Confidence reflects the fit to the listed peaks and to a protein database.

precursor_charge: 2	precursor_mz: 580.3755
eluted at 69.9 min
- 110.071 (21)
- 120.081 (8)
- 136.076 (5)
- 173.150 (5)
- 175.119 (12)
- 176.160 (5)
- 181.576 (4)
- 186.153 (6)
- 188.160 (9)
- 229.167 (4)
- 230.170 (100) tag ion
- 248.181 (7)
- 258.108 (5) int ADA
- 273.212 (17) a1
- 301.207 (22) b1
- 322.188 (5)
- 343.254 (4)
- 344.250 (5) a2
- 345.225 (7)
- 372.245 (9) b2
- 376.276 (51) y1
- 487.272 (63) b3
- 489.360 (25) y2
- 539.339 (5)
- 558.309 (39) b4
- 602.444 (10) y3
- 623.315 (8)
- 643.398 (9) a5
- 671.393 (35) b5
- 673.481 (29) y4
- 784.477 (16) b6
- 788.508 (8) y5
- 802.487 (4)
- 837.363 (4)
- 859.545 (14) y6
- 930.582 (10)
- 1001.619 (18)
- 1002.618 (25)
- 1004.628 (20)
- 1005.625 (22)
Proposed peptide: [+229.1629]-AADALLK[+229.1629] - very high, 99%
Modified residues: a TMT 6/10/11-plex tag on the N-terminus and a TMT 6/10/11-plex tag on K7
Elemental formula: C47[13C]8H96N10[15N]2O14
Calculated mass: 1158.7378 Da
Mass error: -1.2 ppm
Explained intensity: 68%
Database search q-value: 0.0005
Precursor neutral mass: 1158.736 Da
Order taken from the database: none

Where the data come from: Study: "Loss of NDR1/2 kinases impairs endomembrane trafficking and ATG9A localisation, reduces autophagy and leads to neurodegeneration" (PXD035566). Species sampled: Mus musculus. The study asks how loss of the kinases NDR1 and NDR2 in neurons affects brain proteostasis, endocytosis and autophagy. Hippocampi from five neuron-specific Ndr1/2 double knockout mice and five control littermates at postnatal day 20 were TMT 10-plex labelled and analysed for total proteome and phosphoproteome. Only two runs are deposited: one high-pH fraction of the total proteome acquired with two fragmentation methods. Recorded for this sample: strain: C57BL/6J background; material: hippocampus; time: postnatal day 20; extract: total proteome (phospho-enrichment flow-through), high-pH reversed-phase fraction; tmt mix: 5 control and 5 Ndr1/2 double knockout hippocampi; fraction: high-pH fraction 4. Digestion enzyme: trypsin. Mass spectrometer Orbitrap Eclipse, fragmentation HCD.